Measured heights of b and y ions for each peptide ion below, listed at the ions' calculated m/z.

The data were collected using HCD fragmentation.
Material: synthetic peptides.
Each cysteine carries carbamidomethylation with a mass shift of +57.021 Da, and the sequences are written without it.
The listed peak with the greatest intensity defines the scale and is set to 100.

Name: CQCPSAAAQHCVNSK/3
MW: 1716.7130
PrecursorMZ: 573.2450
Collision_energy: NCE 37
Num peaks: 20
147.1128 35 y1
234.1448 25 y2
289.0965 100 b2
348.1878 35 y3
372.6765 6 y6 2+
447.2562 7 y4
449.1272 39 b3
507.7429 25 y9 2+
543.2615 22 y10 2+
586.7775 30 y11 2+
607.2868 49 y5
635.3038 71 y12 2+
715.3192 9 y13 2+
744.3458 62 y6
779.3484 6 y14 2+
872.4043 15 y7
943.4414 41 y8
1014.4785 27 y9
1085.5156 21 y10
1172.5477 20 y11

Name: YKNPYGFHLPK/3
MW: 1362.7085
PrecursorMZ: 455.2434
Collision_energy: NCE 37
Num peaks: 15
136.0744 100 immonium Y
147.1128 14 y1
244.1656 46 y2
247.6579 4 y4 2+
292.1656 12 b2
357.2496 9 y3
406.2085 12 b3
431.2345 2 y7 2+
479.7609 8 y8 2+
494.3085 4 y4
503.2613 2 b4
641.3770 2 y5
698.3984 15 y6
861.4617 8 y7
958.5145 4 y8

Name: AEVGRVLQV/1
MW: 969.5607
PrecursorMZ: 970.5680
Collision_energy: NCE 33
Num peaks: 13
201.0870 16 b2
246.1448 7 y2
300.1554 15 b3
357.1768 8 b4
359.2289 4 y3
458.2973 2 y4
513.2780 48 b5
612.3464 12 b6
614.3984 5 y5
671.4199 23 y6
725.4304 19 b7
770.4883 100 y7
853.4890 31 b8

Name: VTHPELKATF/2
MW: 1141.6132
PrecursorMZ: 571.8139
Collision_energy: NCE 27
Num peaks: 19
166.0863 15 y1
201.1234 3 b2
267.1339 18 y2
338.1823 51 b3
339.1845 5 b6 2+
403.2263 8 y7 2+
438.7505 2 b8 2+
466.2660 6 y4
471.7558 83 y8 2+
489.2744 20 b9 2+
522.2797 15 y9 2+
564.2776 2 b5
579.3501 5 y5
677.3617 8 b6
708.3926 3 y6
805.4454 100 y7
876.4938 10 b8
942.5043 8 y8
977.5414 2 b9

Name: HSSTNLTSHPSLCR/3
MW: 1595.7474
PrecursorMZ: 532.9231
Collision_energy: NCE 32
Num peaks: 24
175.1190 5 y1
225.0982 17 b2
316.6629 13 y5 2+
335.1496 1 y2
385.1923 6 y6 2+
428.7083 2 y7 2+
448.2337 3 y3
479.2322 3 y8 2+
483.2254 6 b9 2+
535.2657 9 y4
535.7742 1 y9 2+
592.7957 4 y10 2+
632.3185 100 y5
640.3049 6 b6
643.3195 3 y11 2+
686.8355 13 y12 2+
730.3516 16 y13 2+
741.3526 4 b7
769.3774 11 y6
828.3846 13 b8
856.4094 13 y7
957.4571 11 y8
965.4435 2 b9
1070.5411 2 y9

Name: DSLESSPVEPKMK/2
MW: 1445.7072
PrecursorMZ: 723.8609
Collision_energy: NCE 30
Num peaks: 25
147.1128 7 y1
203.0663 20 b2
278.1533 13 y2
316.1503 27 b3
406.2483 5 y3
414.7360 8 y7 2+
445.1929 27 b4
458.2520 3 y8 2+
501.7681 2 y9 2+
503.3010 99 y4
532.2249 7 b5
566.2894 7 y10 2+
619.2570 5 b6
622.8314 12 y11 2+
632.3436 12 y5
666.3474 5 y12 2+
731.4120 5 y6
815.3781 4 b8
828.4648 100 y7
915.4968 44 y8
944.4207 4 b9
1002.5289 89 y9
1131.5714 45 y10
1244.6555 4 y11
1300.6089 3 b12

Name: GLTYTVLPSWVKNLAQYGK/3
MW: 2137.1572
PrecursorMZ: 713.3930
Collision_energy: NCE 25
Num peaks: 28
147.1128 2 y1
171.1128 14 b2
204.1343 3 y2
272.1605 22 b3
367.1976 4 y3
435.2238 1 b4
461.2613 2 y8 2+
495.2562 2 y4
536.2715 4 b5
566.2933 3 y5
603.8351 2 y10 2+
635.3399 2 b6
647.3511 2 y11 2+
679.3774 2 y6
695.8775 52 y12 2+
730.4008 4 b13 2+
748.4240 2 b7
752.4196 49 y13 2+
793.4203 5 y7
801.9537 46 y14 2+
852.4776 100 y15 2+
921.5153 5 y8
932.5088 4 b9
934.0093 51 y16 2+
984.5331 31 y17 2+
1020.5837 3 y9
1390.7478 11 y12
1503.8318 1 y13